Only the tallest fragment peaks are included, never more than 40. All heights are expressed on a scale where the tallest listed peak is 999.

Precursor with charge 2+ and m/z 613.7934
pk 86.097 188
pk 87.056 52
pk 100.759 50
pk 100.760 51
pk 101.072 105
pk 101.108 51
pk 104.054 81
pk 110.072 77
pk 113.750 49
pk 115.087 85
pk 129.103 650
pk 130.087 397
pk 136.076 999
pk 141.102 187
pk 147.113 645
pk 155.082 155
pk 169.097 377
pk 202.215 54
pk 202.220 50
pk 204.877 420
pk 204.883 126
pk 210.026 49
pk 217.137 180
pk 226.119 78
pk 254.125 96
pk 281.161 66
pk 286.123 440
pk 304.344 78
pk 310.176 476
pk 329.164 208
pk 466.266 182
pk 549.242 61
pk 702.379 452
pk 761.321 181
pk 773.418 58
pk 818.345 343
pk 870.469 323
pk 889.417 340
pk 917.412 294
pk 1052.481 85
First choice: NRDYPDGVYK
Posterior probability: 99%
Modified residues: none | Formula: C54H79N15O18 | Monoisotopic mass: 1225.5728 Da | Error: -0.4 ppm | Matched intensity: 54% | Cleavages seen: 5 of 9 | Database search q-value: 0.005 | Stretches of unproven order: N1-Y4, P5-D6
Peak identities:
pk 86.097 188 (unassigned)
pk 87.056 52 (a1)
pk 100.759 50 (unassigned)
pk 100.760 51 (unassigned)
pk 101.072 105 (unassigned)
pk 101.108 51 (Imm-K)
pk 104.054 81 (unassigned)
pk 110.072 77 (unassigned)
pk 113.750 49 (unassigned)
pk 115.087 85 (unassigned)
pk 129.103 650 (y1-H2O)
pk 130.087 397 (y1-NH3)
pk 136.076 999 (Imm-Y)
pk 141.102 187 (unassigned)
pk 147.113 645 (y1)
pk 155.082 155 (unassigned)
pk 169.097 377 (unassigned)
pk 202.215 54 (unassigned)
pk 202.220 50 (unassigned)
pk 204.877 420 (unassigned)
pk 204.883 126 (unassigned)
pk 210.026 49 (unassigned)
pk 217.137 180 (unassigned)
pk 226.119 78 (unassigned)
pk 254.125 96 (b2-NH3)
pk 281.161 66 (unassigned)
pk 286.123 440 (unassigned)
pk 304.344 78 (unassigned)
pk 310.176 476 (y2)
pk 329.164 208 (unassigned)
pk 466.266 182 (y4)
pk 549.242 61 (b4)
pk 702.379 452 (unassigned)
pk 761.321 181 (b6)
pk 773.418 58 (unassigned)
pk 818.345 343 (b7)
pk 870.469 323 (unassigned)
pk 889.417 340 (a8)
pk 917.412 294 (b8)
pk 1052.481 85 (unassigned)
Likely interfering peptide: MGPAPAPGTSNVK (2+, m/z 613.81): b3 286.123, y7 702.379, y8 773.418, y9 870.469

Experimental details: Proteins were proteolysed with trypsin. Instrument of acquisition: Q Exactive.